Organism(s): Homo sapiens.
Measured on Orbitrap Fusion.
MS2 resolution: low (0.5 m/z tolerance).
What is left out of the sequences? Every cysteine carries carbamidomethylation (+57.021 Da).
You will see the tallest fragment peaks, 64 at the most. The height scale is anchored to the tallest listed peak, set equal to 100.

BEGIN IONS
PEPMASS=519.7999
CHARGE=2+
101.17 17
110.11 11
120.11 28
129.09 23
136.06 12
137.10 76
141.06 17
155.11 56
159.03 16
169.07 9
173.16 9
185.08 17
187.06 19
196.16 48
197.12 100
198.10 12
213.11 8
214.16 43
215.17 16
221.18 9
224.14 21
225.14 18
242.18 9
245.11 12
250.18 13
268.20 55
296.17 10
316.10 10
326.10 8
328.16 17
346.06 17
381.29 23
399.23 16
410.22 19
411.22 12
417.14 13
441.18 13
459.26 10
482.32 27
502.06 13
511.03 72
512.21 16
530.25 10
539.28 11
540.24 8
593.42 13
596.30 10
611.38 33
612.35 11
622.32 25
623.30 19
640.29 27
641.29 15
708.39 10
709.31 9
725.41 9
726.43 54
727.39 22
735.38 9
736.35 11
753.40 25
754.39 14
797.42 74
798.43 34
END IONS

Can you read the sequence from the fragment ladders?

Precursor neutral mass is 1037.585 Da (m/z 519.7999, charge state 2+).

Reading the y ions from the C-terminus, with water plus a proton (19.018) as the start:
y ion 155.11: +136.09 = a gap, not read here
y ion 268.20: +113.09 = L/I
y ion 381.29: +113.09 = L/I
y ion 482.32: +101.03 = T
y ion 611.38: +129.06 = E
y ion 726.43: +115.05 = D
y ion 797.42: +70.99 = A
Delta mass, final y ion to intact peptide (MH+): 241.17 = a mass that would fit K/Q + L/I

The steps fix {241.17}ADETLL{136.09}, where a mass stands for residues that they leave open. Any L could be I.

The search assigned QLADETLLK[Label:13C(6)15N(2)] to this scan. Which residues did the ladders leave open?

QL weighs 241.143, for the gap of 241.17.
K[Label:13C(6)15N(2)] weighs 136.109, for the gap of 136.09.
The peptide's calculated mass is 1037.585 Da.

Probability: 99%
Fragment ions: 155.11 (y1), 268.20 (y2), 381.29 (y3), 482.32 (y4), 611.38 (y5), 726.43 (y6), 797.42 (y7), 399.23 (y7²⁺), 242.18 (b2), 137.10 (y1-H2O), 250.18 (y2-H2O), 593.42 (y5-H2O), 708.39 (y6-H2O), 224.14 (b2-H2O), 296.17 (b3-NH3), 410.22 (b4-H2O), 539.28 (b5-H2O), 640.29 (b6-H2O), 753.40 (b7-H2O), 214.16 (a2), 511.03 (prec-H2O²⁺), 612.35 (y5+i), 727.39 (y6+i), 798.43 (y7+i)